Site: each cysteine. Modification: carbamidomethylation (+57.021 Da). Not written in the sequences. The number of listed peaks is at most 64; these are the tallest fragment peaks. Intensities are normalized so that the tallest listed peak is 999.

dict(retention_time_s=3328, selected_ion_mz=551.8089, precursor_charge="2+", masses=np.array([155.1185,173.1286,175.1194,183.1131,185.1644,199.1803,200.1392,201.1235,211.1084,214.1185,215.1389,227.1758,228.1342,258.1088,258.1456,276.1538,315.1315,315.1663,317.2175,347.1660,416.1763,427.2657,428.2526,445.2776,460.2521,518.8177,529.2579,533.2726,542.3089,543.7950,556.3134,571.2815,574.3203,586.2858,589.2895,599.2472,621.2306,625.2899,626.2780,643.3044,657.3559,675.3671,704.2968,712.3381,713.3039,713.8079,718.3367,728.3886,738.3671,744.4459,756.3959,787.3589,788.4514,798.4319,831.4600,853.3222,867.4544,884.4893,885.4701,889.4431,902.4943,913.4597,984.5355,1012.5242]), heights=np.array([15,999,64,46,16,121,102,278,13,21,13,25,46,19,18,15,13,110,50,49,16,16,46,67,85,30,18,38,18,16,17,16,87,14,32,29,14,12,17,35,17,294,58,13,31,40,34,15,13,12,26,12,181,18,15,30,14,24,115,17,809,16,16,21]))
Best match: TVNLTEQGIK
Reliability: almost certain
Modifications: none
Chemical formula: C47H83N13O17
Error: +0.2 ppm
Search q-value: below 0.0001
Neutral mass: 1101.603 Da
Order not fixed by the main ion series: T1-V2, G8-K10
Identified fragments:
317.2175 y3
445.2776 y4
574.3203 y5
675.3671 y6
788.4514 y7
902.4943 y8
201.1235 b2
315.1663 b3
428.2526 b4
427.2657 y4-H2O
556.3134 y5-H2O
657.3559 y6-H2O
884.4893 y8-H2O
885.4701 y8-NH3
984.5355 y9-NH3
183.1131 b2-H2O
173.1286 a2
200.1392 int NL-CO
214.1185 int VN
215.1389 int LT
228.1342 int NL
258.1088 int EQ
315.1315 int EQG
416.1763 int TEQG

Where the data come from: The analysed material came from Aquifex aeolicus. Recorded for this sample: strain: VF5; material: cells; medium: SME mineral medium with thiosulfate under H2/CO2; time: late exponential phase; extract: total protein extract (5% SDS), S-Trap digestion. The digesting enzyme was trypsin. The mass spectrometer used was Q Exactive, with HCD as the fragmentation method.